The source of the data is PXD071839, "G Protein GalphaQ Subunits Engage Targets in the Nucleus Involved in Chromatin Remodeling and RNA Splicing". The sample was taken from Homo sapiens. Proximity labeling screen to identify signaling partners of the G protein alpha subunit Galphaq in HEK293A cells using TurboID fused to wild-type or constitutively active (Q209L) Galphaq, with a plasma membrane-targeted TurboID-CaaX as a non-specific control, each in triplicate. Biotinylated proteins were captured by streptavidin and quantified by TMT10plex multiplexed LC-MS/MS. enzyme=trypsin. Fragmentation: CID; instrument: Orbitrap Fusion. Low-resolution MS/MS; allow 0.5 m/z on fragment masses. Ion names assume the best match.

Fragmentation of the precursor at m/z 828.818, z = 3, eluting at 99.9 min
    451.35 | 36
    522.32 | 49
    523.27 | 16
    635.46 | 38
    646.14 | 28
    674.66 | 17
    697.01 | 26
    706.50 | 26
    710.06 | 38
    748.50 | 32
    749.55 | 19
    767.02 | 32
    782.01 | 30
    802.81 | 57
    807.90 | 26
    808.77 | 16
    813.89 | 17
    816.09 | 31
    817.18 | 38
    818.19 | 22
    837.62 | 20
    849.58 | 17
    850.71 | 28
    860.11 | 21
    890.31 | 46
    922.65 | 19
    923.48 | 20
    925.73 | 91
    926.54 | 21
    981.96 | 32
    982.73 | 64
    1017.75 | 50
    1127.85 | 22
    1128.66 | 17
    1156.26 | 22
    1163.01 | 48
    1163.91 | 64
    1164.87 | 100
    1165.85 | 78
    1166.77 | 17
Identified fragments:
451.35,y1 +K[TMTpro]
522.32,y2 +A
635.46,y3 +L
706.50,y4 +A
837.62,y5 +M
850.71,b2 +[TMTpro]-K[TMTpro]L
646.14,b7 2+
674.66,b8 2+ +G
710.06,b9 2+ +A
767.02,b10 2+ +N
890.31,b12 2+ +DM
925.73,b13 2+ +A
981.96,b14 2+ +L
1017.75,b15 2+ +A
523.27,y2 M+1
Candidates, best first: {"[TMTpro]-K[TMTpro]LPSAGQGANDMALAK[TMTpro]": "firm"}
Modifications: a TMTpro tag on the N-terminus, a TMTpro tag on K1 and a TMTpro tag on K16 | Formula: C90[13C]21H189N23[15N]6O31S | Theoretical neutral mass: 2483.4352 Da | Matched intensity: 39% | Backbone bonds with an ion: 10 of 15 | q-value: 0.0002 | Order not fixed by the main ion series: K1-L2, P3-Q7